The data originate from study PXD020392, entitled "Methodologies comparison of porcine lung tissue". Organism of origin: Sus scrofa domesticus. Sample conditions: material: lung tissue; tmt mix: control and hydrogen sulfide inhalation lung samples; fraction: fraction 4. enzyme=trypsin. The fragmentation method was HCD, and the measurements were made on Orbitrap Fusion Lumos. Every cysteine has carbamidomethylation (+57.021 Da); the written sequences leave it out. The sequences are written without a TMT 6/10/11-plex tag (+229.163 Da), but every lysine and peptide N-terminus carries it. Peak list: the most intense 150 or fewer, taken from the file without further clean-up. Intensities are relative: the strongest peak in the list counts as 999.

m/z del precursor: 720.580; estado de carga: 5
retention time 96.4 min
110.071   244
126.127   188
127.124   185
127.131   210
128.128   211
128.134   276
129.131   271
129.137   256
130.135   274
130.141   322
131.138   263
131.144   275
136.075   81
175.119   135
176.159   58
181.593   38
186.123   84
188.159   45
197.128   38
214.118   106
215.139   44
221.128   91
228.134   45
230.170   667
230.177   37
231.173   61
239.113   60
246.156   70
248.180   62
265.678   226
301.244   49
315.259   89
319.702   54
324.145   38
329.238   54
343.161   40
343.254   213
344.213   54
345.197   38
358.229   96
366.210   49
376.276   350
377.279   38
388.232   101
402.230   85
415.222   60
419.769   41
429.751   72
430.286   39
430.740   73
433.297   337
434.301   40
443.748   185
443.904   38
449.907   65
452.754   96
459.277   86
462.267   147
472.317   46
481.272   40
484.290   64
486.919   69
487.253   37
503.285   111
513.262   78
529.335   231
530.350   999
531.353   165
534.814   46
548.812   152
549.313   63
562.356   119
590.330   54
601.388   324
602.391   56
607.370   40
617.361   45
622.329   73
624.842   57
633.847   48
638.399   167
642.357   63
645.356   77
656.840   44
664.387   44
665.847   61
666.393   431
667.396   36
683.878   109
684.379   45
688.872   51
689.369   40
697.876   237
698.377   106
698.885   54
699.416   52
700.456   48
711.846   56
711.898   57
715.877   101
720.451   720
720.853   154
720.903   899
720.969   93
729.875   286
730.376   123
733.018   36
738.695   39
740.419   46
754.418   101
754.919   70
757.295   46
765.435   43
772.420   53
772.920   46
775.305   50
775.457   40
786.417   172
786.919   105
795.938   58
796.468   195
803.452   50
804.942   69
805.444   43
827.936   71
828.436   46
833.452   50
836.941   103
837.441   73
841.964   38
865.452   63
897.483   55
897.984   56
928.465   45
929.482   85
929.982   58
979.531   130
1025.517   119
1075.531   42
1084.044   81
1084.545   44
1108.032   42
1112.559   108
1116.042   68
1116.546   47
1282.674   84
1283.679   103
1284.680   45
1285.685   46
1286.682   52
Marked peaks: 376.276 is y1+ +K | 433.297 is y2+ +G | 530.350 is y3+ +P | 265.678 is y3++ | 601.388 is y4+ +A | 700.456 is y5+ +V | 344.213 is b1+ +N | 481.272 is b2+ +H | 419.769 is b3++ +K | 484.290 is b4++ +E | 548.812 is b5++ +E | 366.210 is b5+++ | 622.329 is b6++ +M[Oxidation] | 415.222 is b6+++ | 665.847 is b7++ +S | 729.875 is b8++ +Q | 486.919 is b8+++ | 786.417 is b9++ +L | 836.941 is b10++ +T | 865.452 is b11++ +G | 929.482 is b12++ +Q | 1116.042 is b16++ | 656.840 is b7-H2O++ | 827.936 is b10-H2O++ | 343.161 is NVE internal | 110.071 is immonium H | 230.170 is whole tag | 126.127 is reporter | 127.124 is reporter | 127.131 is reporter | 128.128 is reporter | 128.134 is reporter | 129.131 is reporter | 129.137 is reporter | 130.135 is reporter | 130.141 is reporter | 131.138 is reporter | 131.144 is reporter | 231.173 is whole tag iso1 | 377.279 is y1+ iso1 | 434.301 is y2+ iso1 | 487.253 is b8+++ iso1 | 531.353 is y3+ iso1 | 549.313 is b5++ iso1 | 602.391 is y4+ iso1 | 730.376 is b8++ iso1 | 786.919 is b9++ iso1 | 828.436 is b10-H2O++ iso1 | 837.441 is b10++ iso1 | 929.982 is b12++ iso1 | 1116.546 is b16++ iso1
ID: NHKEEM[Oxidation]SQLTGQNSGDVNVEINVAPGK
Assignment confidence: 0.99
Also possible: none
Calculated mass: 3597.8666 Da
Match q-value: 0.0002
Protein: Keratin, type I cytoskeletal 9 (KRT9, P35527)
Residues: 291-317
Taxon: Homo sapiens
Residues the ladder does not order: N13-D16, V17-N22